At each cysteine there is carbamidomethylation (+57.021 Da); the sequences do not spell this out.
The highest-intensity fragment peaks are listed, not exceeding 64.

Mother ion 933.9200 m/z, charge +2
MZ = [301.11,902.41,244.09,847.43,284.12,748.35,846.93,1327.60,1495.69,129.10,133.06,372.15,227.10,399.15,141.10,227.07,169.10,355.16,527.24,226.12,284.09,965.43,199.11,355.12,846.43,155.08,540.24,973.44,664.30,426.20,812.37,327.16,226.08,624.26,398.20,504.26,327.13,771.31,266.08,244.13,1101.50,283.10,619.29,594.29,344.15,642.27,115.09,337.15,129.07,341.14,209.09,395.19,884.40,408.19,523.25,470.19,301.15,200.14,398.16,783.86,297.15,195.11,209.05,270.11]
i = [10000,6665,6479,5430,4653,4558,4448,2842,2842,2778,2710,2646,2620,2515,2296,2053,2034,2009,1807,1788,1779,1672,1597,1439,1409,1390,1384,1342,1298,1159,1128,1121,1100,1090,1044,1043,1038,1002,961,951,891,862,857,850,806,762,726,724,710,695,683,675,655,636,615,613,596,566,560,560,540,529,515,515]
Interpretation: DQGAPAPEGAAPGEDKDEL
Chance of being right: 0.99
Intensity explained: 69%
Bonds covered: 9 of 18
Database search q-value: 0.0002
Protein: Endoplasmic reticulum chaperone BIP (Bm13661, A0A4E9F3R8)
Residues: 651-669
Order taken from the database: D1-Q2, P5-A6, P7-E8, G9-A10, P12-E14, K16-L19
What each peak is:
m/z 129.07: internal-GA
m/z 141.10: internal-AP-CO
m/z 155.08: internal-PG
m/z 169.10: internal-AP
m/z 199.11: internal-PE-CO
m/z 209.09: internal-PE-H2O
m/z 226.08: b(2)-H2O
m/z 226.12: internal-GAP
m/z 227.07: b(2)-NH3
m/z 227.10: internal-PE
m/z 244.09: b(2)
m/z 244.13: internal-DK
m/z 283.10: b(3)-H2O
m/z 284.09: b(3)-NH3
m/z 284.12: internal-PEG
m/z 297.15: internal-GAPA
m/z 301.11: b(3)
m/z 344.15: a(4)
m/z 355.12: b(4)-NH3
m/z 355.16: internal-APEG
m/z 372.15: b(4)
m/z 395.19: internal-PAPE
m/z 399.15: internal-PGED
m/z 426.20: internal-PEGAA
m/z 504.26: y(4)
m/z 523.25: internal-PAPEGA
m/z 527.24: internal-PGEDK
m/z 540.24: b(6)
m/z 619.29: y(5)
m/z 642.27: internal-PGEDKD
m/z 664.30: y(13)(2+)
m/z 783.86: y(16)(2+)
m/z 812.37: y(17)(2+)
m/z 884.40: y(8)-H2O
m/z 902.41: y(8)
m/z 965.43: b(11)
m/z 973.44: y(9)
m/z 1101.50: y(11)
m/z 1327.60: y(13)
m/z 1495.69: y(15)

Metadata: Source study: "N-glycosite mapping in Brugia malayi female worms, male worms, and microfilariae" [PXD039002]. Source species: Brugia malayi. Recorded for this sample: material: microfilariae; time: microfilariae; treatment: PNGase F deglycosylation in 18O water; extract: total tryptic peptides (no enrichment). Digested with trypsin. Fragmentation: HCD; instrument: Q Exactive.